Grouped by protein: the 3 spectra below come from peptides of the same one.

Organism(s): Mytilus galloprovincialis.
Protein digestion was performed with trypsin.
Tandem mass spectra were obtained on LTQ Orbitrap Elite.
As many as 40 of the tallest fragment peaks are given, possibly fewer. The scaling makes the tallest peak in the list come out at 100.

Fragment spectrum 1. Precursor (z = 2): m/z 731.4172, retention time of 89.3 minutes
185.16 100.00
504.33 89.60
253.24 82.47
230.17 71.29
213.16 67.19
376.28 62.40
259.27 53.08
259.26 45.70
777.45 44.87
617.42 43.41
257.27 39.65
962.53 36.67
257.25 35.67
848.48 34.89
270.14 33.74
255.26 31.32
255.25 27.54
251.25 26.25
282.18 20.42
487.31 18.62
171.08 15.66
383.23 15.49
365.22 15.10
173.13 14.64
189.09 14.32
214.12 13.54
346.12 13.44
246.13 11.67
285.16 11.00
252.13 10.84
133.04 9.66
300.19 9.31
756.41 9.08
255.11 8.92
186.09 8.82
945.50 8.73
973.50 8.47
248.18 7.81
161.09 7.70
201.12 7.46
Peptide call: LVSTVNAC(+57.02)IQK(+229.16)
Estimated probability: 0.99
Explained peaks:
  376.28 y1
  504.33 y2
  617.42 y3
  777.45 y4
  848.48 y5
  962.53 y6
  213.16 b2
  300.19 b3
  487.31 y2-NH3
  945.50 y6-NH3
  282.18 b3-H2O
  383.23 b4-H2O
  185.16 a2
  161.09 int ST-CO
  171.08 int ST-H2O
  173.13 int TV-CO
  186.09 int NA
  189.09 int ST
  201.12 int TV
  214.12 int VN
  285.16 int VNA
  346.12 int NAC(+57.02)
  133.04 imm(C(cam))
  230.17 whole tag

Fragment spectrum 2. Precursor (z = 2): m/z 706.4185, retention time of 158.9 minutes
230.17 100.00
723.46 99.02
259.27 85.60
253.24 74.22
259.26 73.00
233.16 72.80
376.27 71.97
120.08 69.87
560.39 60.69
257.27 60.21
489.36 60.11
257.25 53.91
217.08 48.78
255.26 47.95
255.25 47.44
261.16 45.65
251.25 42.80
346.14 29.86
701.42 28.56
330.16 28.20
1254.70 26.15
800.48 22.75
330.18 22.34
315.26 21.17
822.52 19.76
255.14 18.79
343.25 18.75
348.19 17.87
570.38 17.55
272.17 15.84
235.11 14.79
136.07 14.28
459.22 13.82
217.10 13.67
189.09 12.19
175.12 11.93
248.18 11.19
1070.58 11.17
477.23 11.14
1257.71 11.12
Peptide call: LFSELVYALK(+229.16)
Estimated probability: 0.99
Explained peaks:
  376.27 y1
  489.36 y2
  560.39 y3
  723.46 y4
  822.52 y5
  261.16 b2
  348.19 b3
  477.23 b4
  330.18 b3-H2O
  459.22 b4-H2O
  233.16 a2
  330.16 int SEL
  120.08 imm(F)
  136.07 imm(Y)
  230.17 whole tag

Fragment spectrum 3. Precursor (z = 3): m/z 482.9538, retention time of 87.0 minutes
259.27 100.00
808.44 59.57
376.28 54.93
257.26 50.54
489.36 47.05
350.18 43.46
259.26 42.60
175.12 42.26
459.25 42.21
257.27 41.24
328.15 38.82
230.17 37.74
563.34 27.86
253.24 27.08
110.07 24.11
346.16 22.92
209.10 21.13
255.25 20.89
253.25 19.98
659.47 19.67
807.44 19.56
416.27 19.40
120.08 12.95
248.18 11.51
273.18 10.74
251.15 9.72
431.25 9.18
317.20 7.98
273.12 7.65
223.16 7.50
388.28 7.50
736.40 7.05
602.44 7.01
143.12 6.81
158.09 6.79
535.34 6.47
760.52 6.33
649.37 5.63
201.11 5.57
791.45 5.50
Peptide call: HAHLPMTGLLK(+229.16)
Estimated probability: 0.99
Explained peaks:
  376.28 y1
  489.36 y2
  602.44 y3
  659.47 y4
  760.52 y5
  209.10 b2
  346.16 b3
  459.25 b4
  328.15 b3-H2O
  431.25 a4
  110.07 imm(H)
  230.17 whole tag

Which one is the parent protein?
Vitellogenin domain-containing protein (MGAL_10B068583, A0A8B6DJL7).